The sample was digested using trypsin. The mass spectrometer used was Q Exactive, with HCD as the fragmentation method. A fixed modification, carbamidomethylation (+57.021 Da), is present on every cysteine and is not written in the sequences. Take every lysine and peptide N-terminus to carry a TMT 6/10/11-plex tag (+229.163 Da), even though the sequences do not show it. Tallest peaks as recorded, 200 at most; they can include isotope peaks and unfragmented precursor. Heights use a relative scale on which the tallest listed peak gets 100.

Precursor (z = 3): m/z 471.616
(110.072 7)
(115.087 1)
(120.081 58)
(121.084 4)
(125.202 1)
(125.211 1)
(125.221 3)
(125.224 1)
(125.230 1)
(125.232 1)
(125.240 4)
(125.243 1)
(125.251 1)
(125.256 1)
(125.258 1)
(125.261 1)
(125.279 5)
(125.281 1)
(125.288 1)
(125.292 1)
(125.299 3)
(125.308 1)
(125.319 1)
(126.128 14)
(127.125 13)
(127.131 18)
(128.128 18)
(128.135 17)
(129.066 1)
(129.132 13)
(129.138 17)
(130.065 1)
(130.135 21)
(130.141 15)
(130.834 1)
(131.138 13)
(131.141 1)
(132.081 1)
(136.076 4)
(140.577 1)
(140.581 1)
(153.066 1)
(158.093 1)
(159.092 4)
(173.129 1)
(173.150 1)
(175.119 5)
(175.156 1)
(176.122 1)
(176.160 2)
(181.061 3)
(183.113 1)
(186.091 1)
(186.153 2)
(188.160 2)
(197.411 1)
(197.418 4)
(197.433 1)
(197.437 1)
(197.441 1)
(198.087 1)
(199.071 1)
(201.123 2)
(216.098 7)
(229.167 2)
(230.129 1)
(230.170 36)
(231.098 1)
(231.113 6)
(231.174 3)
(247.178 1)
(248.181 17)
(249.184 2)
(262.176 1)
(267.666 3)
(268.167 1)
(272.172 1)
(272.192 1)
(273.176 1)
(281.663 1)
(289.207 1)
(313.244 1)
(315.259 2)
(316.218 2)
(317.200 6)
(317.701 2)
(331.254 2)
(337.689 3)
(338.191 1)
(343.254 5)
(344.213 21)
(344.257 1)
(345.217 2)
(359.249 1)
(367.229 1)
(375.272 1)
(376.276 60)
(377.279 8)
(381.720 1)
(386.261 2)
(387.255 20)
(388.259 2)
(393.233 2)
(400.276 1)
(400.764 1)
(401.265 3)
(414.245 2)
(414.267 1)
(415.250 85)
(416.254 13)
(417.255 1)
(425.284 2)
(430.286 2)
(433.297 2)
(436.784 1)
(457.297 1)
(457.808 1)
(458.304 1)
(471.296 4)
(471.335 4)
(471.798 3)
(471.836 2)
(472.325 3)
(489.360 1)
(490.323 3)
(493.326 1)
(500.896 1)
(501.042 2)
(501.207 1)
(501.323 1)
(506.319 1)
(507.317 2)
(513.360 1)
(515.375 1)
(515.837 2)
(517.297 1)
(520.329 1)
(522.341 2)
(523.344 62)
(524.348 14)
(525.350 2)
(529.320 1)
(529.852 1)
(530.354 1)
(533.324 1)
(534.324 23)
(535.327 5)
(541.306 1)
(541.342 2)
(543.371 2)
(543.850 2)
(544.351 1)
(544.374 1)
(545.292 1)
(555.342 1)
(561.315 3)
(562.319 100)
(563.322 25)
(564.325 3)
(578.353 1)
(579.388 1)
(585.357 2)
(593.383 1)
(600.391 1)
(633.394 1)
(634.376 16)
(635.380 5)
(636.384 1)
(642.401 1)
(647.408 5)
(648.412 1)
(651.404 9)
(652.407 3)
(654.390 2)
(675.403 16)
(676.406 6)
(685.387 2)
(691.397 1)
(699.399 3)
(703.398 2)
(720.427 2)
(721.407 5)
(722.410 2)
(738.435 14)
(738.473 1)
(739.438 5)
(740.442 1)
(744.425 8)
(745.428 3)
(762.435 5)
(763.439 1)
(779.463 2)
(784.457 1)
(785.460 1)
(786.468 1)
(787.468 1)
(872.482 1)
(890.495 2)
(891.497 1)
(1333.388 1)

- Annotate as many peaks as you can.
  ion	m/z
y1 +K	376.276
y2 +F	523.344
y2²⁺	262.176
y3 +Q	651.404
y4 +S	738.435
b1 +N	344.213
b2 +A	415.250
b3 +F	562.319
b4 +I	675.403
b5 +S	762.435
b6 +Q	890.495
y1-NH3	359.249
y2-NH3	506.319
y3-H2O	633.394
y3-NH3	634.376
y4-H2O	720.427
y4-NH3	721.407
b3-NH3	545.292
b5-H2O	744.425
b6-H2O	872.482
a1	316.218
a2	387.255
a3	534.324
a4	647.408
int(IS-CO)	173.129
int(IS-H2O)	183.113
int(SQ-H2O)	198.087
int(IS)	201.123
int(SQ)	216.098
imm F	120.081
cleaved tag	230.170
reporter	126.128
reporter	127.125
reporter	127.131
reporter	128.128
reporter	128.135
reporter	129.132
reporter	129.138
reporter	130.135
reporter	130.141
reporter	131.138
reporter	131.141
imm F iso1	121.084
cleaved tag iso1	231.174
b1 iso1	345.217
y1 iso1	377.279
a2 iso1	388.259
b2 iso1	416.254
b2 iso2	417.255
y2 iso1	524.348
y2 iso2	525.350
a3 iso1	535.327
b3 iso1	563.322
b3 iso2	564.325
y3-NH3 iso1	635.380
y3-NH3 iso2	636.384
a4 iso1	648.412
y3 iso1	652.407
b4 iso1	676.406
y4-NH3 iso1	722.410
y4 iso1	739.438
y4 iso2	740.442
b5-H2O iso1	745.428
b5 iso1	763.439
b6 iso1	891.497

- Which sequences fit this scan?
  NAFISQFK
Conf.: near certain
Competing matches: none

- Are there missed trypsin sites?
  It has none.

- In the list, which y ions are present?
  y1, y2, y3 and y4.

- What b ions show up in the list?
  b1, b2, b3, b4, b5 and b6.